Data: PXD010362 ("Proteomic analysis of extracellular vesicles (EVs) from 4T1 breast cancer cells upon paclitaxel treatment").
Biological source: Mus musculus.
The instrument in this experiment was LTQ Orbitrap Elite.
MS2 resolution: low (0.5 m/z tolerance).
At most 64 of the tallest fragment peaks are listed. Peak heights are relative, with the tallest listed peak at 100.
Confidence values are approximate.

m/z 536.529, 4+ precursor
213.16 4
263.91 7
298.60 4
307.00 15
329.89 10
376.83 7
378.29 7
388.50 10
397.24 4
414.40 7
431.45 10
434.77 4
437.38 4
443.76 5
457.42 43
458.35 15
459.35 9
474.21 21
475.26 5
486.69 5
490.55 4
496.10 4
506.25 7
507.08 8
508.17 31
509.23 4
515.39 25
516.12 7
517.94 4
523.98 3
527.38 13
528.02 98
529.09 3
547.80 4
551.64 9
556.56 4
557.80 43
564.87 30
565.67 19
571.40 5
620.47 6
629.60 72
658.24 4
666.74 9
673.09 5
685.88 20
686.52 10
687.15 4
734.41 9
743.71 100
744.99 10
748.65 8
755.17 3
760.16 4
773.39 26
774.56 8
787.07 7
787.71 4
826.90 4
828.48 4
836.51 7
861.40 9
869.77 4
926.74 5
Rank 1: KGC[Carbamidomethyl]QPSDIENPRGSQTIKK (confident, 99%)
Elemental formula: C88H151N29O31S
Calculated mass: 2142.0852 Da
Intensity explained: 41%
From protein: Integrin beta-1 (Itgb1, P09055)
Fragment matches: {"329.89": "b6^2", "388.50": "y3", "474.21": "b4", "475.26": "b4 isotope", "508.17": "y9^2 or b9^2", "564.87": "y10^2", "571.40": "b5", "629.60": "y11^2", "658.24": "b6", "685.88": "y12^2", "734.41": "y13-H2O^2", "743.71": "y13^2", "773.39": "b7", "774.56": "b7 isotope", "787.07": "y14^2"}